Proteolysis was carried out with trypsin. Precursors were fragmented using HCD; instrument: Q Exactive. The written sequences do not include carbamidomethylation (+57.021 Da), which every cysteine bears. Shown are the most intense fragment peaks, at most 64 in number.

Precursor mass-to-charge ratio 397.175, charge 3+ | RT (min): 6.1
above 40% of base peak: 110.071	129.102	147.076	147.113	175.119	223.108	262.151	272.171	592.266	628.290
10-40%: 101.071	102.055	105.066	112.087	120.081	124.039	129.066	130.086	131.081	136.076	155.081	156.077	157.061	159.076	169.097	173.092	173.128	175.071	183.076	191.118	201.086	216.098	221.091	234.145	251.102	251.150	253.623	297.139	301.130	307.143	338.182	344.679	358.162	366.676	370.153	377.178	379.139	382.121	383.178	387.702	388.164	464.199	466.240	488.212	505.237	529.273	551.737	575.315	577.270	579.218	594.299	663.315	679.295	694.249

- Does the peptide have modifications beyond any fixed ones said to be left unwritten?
  None.

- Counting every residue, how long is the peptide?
  The peptide is 10 residues long.

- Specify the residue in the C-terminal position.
  Lysine, written K.

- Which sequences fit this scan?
  #1 SSSYHPSHCK, probability 0.99

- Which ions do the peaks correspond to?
  110.071 [immonium H] | 129.102 [y1-H2O] | 130.086 [y1-NH3] | 136.076 [immonium Y] | 147.076 [a2] | 147.113 [y1] | 157.061 [b2-H2O] | 175.071 [b2] | 307.143 [y2] | 370.153 [SYH-H2O internal] | 383.178 [y6^2] | 388.164 [SYH internal] | 551.737 [y9^2] | 628.290 [y5]